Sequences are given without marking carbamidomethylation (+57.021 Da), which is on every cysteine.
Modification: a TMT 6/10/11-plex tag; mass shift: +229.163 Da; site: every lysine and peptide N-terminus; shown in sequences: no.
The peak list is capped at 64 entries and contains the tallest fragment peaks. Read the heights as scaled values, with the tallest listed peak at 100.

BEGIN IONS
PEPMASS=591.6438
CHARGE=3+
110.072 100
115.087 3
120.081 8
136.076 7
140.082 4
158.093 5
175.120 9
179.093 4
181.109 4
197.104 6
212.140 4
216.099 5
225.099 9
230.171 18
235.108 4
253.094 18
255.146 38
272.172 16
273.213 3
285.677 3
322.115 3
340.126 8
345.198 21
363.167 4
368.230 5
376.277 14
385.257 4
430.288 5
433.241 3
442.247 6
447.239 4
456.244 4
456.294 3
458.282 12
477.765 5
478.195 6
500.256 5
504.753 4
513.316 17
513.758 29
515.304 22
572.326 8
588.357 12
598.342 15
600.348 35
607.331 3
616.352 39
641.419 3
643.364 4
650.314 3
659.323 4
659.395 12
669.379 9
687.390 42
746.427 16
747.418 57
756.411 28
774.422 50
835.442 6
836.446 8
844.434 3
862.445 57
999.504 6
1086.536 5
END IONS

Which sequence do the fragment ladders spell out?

With a charge of 3+, the precursor at m/z 591.6438 amounts to 1771.910 Da as a neutral molecule.

Here is the y series, read from the C-terminus and starting from water plus a proton (19.018):
y1 175.120: +156.102 = R
y2 272.172: +97.052 = P
y3 385.257: +113.085 = L/I
y4 456.294: +71.037 = A
y5 513.316: +57.022 = G
y6 600.348: +87.032 = S
y7 747.418: +147.070 = F
y8 862.445: +115.027 = tentatively D
y9 999.504: +137.059 = H
y10 1086.536: +87.032 = S
Remainder from the last y ion to MH+: 686.38 = residues not identified by this step

b-ion series, N-terminus onward, starting at 1.007 (a proton):
b1 345.198: +344.191 = D with the terminal +229.16
b2 458.282: +113.084 = L/I
b3 515.304: +57.022 = G
b4 616.352: +101.048 = T
b5 687.390: +71.038 = A
b6 774.422: +87.032 = S

From these steps alone: DLGTASH<gap 115.027>FSGALPR. Read L as L or I.

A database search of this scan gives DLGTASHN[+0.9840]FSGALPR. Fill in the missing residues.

115.027: N[+0.9840], 115.027 by calculation
Its calculated mass is 1771.906 Da, and the precursor gives 1771.910.

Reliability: 99%
What each peak is: y1 at 175.120 | y2 at 272.172 | y3 at 385.257 | y4 at 456.294 | y5 at 513.316 | y6 at 600.348 | y7 at 747.418 | y8 at 862.445 | y9 at 999.504 | y9++ at 500.256 | y10 at 1086.536 | b1 at 345.198 | b2 at 458.282 | b3 at 515.304 | b4 at 616.352 | b5 at 687.390 | b6 at 774.422 | b7++ at 456.244 | b8++ at 513.758 | b11++ at 659.323 | y1-NH3 at 158.093 | y2-NH3 at 255.146 | y3-NH3 at 368.230 | y8-H2O at 844.434 | b4-H2O at 598.342 | b5-H2O at 669.379 | b6-H2O at 756.411 | b7-H2O++ at 447.239 | b8-H2O++ at 504.753 | b11-H2O++ at 650.314 | a2 at 430.288 | a4 at 588.357 | a5 at 659.395 | a6 at 746.427 | int(SH-CO) at 197.104 | int(SGA) at 216.099 | int(SH) at 225.099 | int(FS) at 235.108 | int(HN[+0.9840]) at 253.094 | int(SHN[+0.9840]-H2O) at 322.115 | int(SHN[+0.9840]) at 340.126 | int(FSGA) at 363.167 | imm. H at 110.072 | imm. F at 120.081 | whole tag at 230.171